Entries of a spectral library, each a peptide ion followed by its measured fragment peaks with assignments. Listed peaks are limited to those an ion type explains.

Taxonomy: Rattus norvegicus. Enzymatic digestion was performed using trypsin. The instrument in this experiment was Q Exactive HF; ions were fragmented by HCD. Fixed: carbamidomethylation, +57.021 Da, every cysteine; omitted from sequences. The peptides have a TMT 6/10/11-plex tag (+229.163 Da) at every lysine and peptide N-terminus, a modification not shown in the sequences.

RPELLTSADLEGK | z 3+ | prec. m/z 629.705
(230.171,531)(intact tag) (306.687,84)(b3++) (376.276,753)(y1) (419.773,82)(b5++) (433.299,660)(y2) (513.813,160)(b7++)
(544.331,119)(y3-H2O) (549.330,137)(b8++) (562.342,622)(y3) (606.844,999)(b9++) (623.701,151)(precursor-H2O+++) (663.389,138)(b10++)
(675.430,349)(y4) (727.907,150)(b11++) (790.454,157)(y5) (861.483,66)(y6) (948.524,73)(y7) (1212.677,107)(b9)
Match probability: 0.98

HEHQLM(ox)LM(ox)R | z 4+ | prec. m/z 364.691
(101.071,262)(Imm-Q) (102.055,94)(Imm-E) (110.072,999)(Imm-H) (112.087,108)(Imm-R-NH3) (158.093,111)(y1-NH3) (175.119,629)(y1)
(184.119,233)(b1++) (230.171,645)(intact tag) (258.157,351)(y2-CH4SO) (317.169,214)(b3++) (322.156,158)(y2) (339.235,167)(a1)
(367.232,983)(b1) (371.241,296)(y3-CH4SO) (381.194,621)(b4++) (435.242,159)(y3) (437.741,143)(b5++) (496.271,158)(b2)
(518.276,65)(y4-CH4SO) (633.334,219)(b3)
Match probability: 0.99

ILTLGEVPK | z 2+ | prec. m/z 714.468
(230.170,999)(intact tag) (315.260,188)(a1) (343.255,500)(b1) (376.276,545)(y1) (456.341,159)(b2) (473.329,520)(y2)
(670.469,83)(b4) (856.542,153)(b6) (955.609,170)(b7) (972.591,122)(y7)
Match probability: 0.99

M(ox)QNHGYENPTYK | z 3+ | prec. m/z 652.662
(110.072,226)(Imm-H) (136.076,85)(Imm-Y) (199.107,67)(internal PT) (230.170,368)(intact tag) (369.224,166)(y4++) (376.276,408)(y1)
(378.688,224)(b4++) (407.198,548)(b5++) (488.729,184)(b6++) (539.340,437)(y2) (553.252,251)(b7++) (601.757,89)(b8-NH3++)
(610.271,281)(b8++) (619.308,207)(b3) (622.381,178)(y3-H2O) (640.388,321)(y3) (646.989,88)(precursor-NH3+++) (700.320,72)(b10-H2O++)
(737.441,999)(y4) (813.381,62)(b5) (851.486,245)(y5) (962.525,68)(y6-H2O) (963.493,91)(y6-NH3) (980.525,156)(y6)
(1041.499,60)(b7-CH4SO) (1143.583,71)(y7) (1200.601,62)(y8)
Match probability: 0.99

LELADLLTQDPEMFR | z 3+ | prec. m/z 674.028
(101.072,72)(Imm-Q) (120.081,162)(Imm-F) (175.119,115)(y1) (187.071,45)(internal AD) (215.140,55)(internal LT) (227.103,42)(internal PE)
(230.114,68)(internal TQ) (230.170,143)(intact tag) (243.134,40)(internal EL) (244.093,47)(internal QD) (322.188,48)(y2) (340.166,40)(y5++)
(343.256,57)(b1) (345.141,70)(internal TQD) (453.229,76)(y3) (472.299,86)(b2) (585.386,138)(b3) (656.416,104)(b4)
(679.324,898)(y5) (771.446,999)(b5) (794.357,141)(y6) (884.531,506)(b6) (922.412,129)(y7) (1023.454,239)(y8)
(1136.539,41)(y9)
Match probability: 0.99

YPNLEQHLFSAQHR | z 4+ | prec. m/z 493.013
(101.072,174)(Imm-Q) (102.056,115)(Imm-E) (110.072,999)(Imm-H) (120.081,461)(Imm-F) (136.076,145)(Imm-Y) (158.093,57)(y1-NH3)
(175.119,343)(y1) (230.171,385)(intact tag) (251.151,91)(internal HL) (312.179,102)(y2) (365.239,63)(a1) (393.234,520)(b1)
(472.277,97)(b2-H2O) (511.270,75)(y4) (576.340,95)(a3) (598.305,141)(y5) (604.329,358)(b3) (745.376,234)(y6)
(858.459,124)(y7)
Match probability: 0.99